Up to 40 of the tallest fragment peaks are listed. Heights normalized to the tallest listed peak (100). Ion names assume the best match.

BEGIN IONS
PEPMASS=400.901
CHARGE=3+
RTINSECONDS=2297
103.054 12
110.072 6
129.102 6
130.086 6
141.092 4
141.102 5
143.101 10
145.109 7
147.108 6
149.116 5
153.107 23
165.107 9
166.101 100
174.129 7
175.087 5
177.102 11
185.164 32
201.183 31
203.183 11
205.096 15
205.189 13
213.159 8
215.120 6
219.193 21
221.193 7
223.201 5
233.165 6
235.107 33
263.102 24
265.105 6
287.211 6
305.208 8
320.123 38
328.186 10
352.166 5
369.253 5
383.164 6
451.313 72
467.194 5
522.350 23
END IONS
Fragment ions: 185.164 = a(2); 213.159 = b(2); 320.123 = internal DFG; 328.186 = b(3); 352.166 = internal FGF; 451.313 = y(1); 467.194 = internal DFGF; 522.350 = y(2)
Candidate peptides:
1) LVDFGFAK[iTRAQ8plex]	95%
Modifications: an iTRAQ 8-plex tag on K8 | Chemical formula: C51[13C]7H89N12[15N]O14 | Matched intensity: 31% | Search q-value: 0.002 | Observed mass: 1199.681 Da | Order not fixed by the main ion series: L1-V2, F4-F6

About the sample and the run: Cleavage enzyme: trypsin. The instrument was Q Exactive.